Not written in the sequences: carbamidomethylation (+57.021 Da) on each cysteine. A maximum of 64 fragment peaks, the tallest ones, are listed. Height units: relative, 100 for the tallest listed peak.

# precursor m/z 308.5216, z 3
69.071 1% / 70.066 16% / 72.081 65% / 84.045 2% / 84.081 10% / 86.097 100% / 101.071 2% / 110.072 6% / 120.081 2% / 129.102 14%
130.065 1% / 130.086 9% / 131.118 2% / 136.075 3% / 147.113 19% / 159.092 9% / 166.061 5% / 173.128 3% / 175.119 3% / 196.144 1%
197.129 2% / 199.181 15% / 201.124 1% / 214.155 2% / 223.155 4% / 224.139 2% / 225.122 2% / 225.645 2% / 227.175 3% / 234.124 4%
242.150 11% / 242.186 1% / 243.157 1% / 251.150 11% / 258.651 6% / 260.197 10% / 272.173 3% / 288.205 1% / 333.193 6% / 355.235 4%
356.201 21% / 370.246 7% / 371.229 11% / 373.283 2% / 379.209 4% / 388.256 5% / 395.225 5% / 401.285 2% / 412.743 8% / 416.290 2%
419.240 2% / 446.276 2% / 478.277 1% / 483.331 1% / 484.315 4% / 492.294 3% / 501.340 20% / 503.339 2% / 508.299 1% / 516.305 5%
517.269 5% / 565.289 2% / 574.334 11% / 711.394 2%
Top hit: VLHGALWK - 0.99
Chemical formula: C45H70N12O9
Theoretical neutral mass: 922.5389 Da
Mass error: +4.4 ppm
Bonds covered: 6 of 7
Protein match: tRNA (uracil-5-)-methyltransferase homolog A (TRMT2A, Q8IZ69)
Location: 128-135
Taxon: Homo sapiens
Assigned peaks: imm. V (72.081); imm. K-NH3 (84.081); imm. L/I (86.097); imm. H (110.072); y_1-H2O (129.102); y_1-NH3 (130.086); y_1 (147.113); imm. W (159.092); internal-LH-CO (223.155); internal-GAL (242.150); internal-LH (251.150); y_2 (333.193); y_6++ (356.201); internal-LHGA (379.209); y_7++ (412.743); y_3 (446.276); b_5 (478.277); y_5 (574.334); y_6 (711.394)

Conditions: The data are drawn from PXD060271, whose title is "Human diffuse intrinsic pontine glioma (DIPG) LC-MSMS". Derived from Homo sapiens. Experimental condition: material: cells; extract: anti-Flag immunoprecipitation. Cleavage enzyme: trypsin. Note that the data were acquired on Q Exactive HF with HCD fragmentation.